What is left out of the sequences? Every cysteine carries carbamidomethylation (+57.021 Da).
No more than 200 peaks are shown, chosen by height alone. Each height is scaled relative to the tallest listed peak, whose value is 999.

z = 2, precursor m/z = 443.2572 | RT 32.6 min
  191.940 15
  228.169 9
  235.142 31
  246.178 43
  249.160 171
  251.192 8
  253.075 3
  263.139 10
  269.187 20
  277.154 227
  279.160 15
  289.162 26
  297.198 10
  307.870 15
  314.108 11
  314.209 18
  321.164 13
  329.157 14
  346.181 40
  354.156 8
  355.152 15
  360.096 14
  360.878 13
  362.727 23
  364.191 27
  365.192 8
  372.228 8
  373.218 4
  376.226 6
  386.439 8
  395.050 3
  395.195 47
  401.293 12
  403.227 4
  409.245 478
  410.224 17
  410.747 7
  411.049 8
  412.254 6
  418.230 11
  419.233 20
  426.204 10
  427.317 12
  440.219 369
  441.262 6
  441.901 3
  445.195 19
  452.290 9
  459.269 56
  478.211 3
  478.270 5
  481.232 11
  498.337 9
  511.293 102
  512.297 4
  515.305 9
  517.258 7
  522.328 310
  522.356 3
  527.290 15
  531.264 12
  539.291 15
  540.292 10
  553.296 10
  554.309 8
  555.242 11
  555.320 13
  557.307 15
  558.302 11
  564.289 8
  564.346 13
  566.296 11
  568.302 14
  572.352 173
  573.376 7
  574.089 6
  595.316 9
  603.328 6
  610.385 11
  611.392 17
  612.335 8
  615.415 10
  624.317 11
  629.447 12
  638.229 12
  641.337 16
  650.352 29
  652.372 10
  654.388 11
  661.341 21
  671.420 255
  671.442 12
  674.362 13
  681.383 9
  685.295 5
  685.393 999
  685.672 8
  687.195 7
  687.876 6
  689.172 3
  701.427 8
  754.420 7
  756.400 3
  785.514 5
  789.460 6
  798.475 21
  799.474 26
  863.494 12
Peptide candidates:
  SLYIYVK (99%)
Elemental formula: C44H68N8O11
Error: -1.0 ppm
Backbone bonds with an ion: 5 of 6
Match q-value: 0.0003
Protein match: Phosphate-binding protein (CCNA_01583, A0A0H3C9T4)
Position in protein: 280-286
Protein's organism: Caulobacter vibrioides
Observed mass: 884.500 Da
Peak labels: y2-H2O at 228.17 | internal YV-CO at 235.14 | y2 at 246.18 | internal LY-CO at 249.16 | internal YV at 263.14 | internal LY at 277.15 | b3 at 364.19 | b3 iso1 at 365.19 | internal IYV at 376.23 | y3 at 409.25 | internal YIY at 440.22 | y4 at 522.33 | y5 at 685.39 | y6 at 798.48
Likely also present: TLVLLNGR/2 at m/z 443.28, with b3 at 314.21 | y3 at 346.18 | y4 at 459.27 | y5 at 572.35 | y6 at 671.42

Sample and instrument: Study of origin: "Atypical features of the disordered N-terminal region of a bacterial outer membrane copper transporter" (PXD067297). The sample analysed here came from Caulobacter vibrioides NA1000. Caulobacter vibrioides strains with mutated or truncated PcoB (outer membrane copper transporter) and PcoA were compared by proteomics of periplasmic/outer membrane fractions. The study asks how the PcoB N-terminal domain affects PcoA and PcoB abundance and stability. Sample details: strain: NA1000; medium: PYE. Digestion of the proteins employed trypsin. Which instrument? timsTOF Pro.